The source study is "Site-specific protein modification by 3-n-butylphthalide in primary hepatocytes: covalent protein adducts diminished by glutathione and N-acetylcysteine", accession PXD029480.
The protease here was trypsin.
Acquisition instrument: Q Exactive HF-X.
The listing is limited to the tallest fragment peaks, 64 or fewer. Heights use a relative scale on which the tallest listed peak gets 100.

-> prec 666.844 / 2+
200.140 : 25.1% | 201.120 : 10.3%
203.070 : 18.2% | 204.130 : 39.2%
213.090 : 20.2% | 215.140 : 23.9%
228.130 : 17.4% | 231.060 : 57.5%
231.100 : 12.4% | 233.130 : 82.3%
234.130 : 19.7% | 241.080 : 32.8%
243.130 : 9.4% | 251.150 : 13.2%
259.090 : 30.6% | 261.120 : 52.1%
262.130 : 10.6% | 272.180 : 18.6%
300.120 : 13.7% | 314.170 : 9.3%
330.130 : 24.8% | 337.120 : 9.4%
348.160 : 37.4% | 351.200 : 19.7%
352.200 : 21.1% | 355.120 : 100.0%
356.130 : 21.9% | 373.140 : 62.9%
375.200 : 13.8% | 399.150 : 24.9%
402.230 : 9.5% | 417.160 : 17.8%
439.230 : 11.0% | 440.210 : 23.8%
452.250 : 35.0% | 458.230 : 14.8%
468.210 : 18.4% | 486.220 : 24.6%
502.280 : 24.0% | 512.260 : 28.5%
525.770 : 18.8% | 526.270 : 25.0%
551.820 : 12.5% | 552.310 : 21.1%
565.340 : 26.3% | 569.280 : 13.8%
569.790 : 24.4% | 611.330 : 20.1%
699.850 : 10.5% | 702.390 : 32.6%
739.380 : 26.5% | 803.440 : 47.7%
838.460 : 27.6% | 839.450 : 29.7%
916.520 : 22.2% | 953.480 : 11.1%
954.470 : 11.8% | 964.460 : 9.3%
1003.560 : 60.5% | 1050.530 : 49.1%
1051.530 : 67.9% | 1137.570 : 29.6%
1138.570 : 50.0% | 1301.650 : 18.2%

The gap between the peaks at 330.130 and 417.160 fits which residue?
The spacing comes out at 87.030. That corresponds to serine (S), residue mass 87.032.

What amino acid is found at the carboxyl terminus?
Lysine [K].

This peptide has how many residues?
Length: 12 residues.

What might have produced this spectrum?
DDVSLTHLTFGK
ID confidence: almost certain, 99%

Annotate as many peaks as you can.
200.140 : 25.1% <unknown> | 201.120 : 10.3% <unknown>
203.070 : 18.2% <a2> | 204.130 : 39.2% <unknown>
213.090 : 20.2% <unknown> | 215.140 : 23.9% <unknown>
228.130 : 17.4% <unknown> | 231.060 : 57.5% <b2>
231.100 : 12.4% <unknown> | 233.130 : 82.3% <unknown>
234.130 : 19.7% <unknown> | 241.080 : 32.8% <unknown>
243.130 : 9.4% <unknown> | 251.150 : 13.2% <unknown>
259.090 : 30.6% <unknown> | 261.120 : 52.1% <unknown>
262.130 : 10.6% <unknown> | 272.180 : 18.6% <unknown>
300.120 : 13.7% <unknown> | 314.170 : 9.3% <unknown>
330.130 : 24.8% <b3> | 337.120 : 9.4% <unknown>
348.160 : 37.4% <unknown> | 351.200 : 19.7% <y3>
352.200 : 21.1% <internal LTH> | 355.120 : 100.0% <unknown>
356.130 : 21.9% <unknown> | 373.140 : 62.9% <unknown>
375.200 : 13.8% <unknown> | 399.150 : 24.9% <b4-18>
402.230 : 9.5% <y7^2+> | 417.160 : 17.8% <b4>
439.230 : 11.0% <internal SLTH> | 440.210 : 23.8% <unknown>
452.250 : 35.0% <y4> | 458.230 : 14.8% <unknown>
468.210 : 18.4% <unknown> | 486.220 : 24.6% <unknown>
502.280 : 24.0% <y9^2+> | 512.260 : 28.5% <unknown>
525.770 : 18.8% <unknown> | 526.270 : 25.0% <unknown>
551.820 : 12.5% <y10^2+> | 552.310 : 21.1% <unknown>
565.340 : 26.3% <y5> | 569.280 : 13.8% <unknown>
569.790 : 24.4% <unknown> | 611.330 : 20.1% <unknown>
699.850 : 10.5% <unknown> | 702.390 : 32.6% <y6>
739.380 : 26.5% <unknown> | 803.440 : 47.7% <y7>
838.460 : 27.6% <unknown> | 839.450 : 29.7% <unknown>
916.520 : 22.2% <y8> | 953.480 : 11.1% <unknown>
954.470 : 11.8% <unknown> | 964.460 : 9.3% <b9-18>
1003.560 : 60.5% <y9> | 1050.530 : 49.1% <unknown>
1051.530 : 67.9% <unknown> | 1137.570 : 29.6% <unknown>
1138.570 : 50.0% <unknown> | 1301.650 : 18.2% <unknown>

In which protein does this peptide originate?
Prohibitin 1 (Phb1, P67779), residues 166 to 177 (not unique: other genes encoding it, 3).

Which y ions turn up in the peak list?
y3, y4, y5, y6, y7, y8, y9 and y10.

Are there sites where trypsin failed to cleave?
Count: 0.

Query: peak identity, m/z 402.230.
At m/z 402.230: y7^2+, corresponding to the last 7 residues (THLTFGK), charge 2+.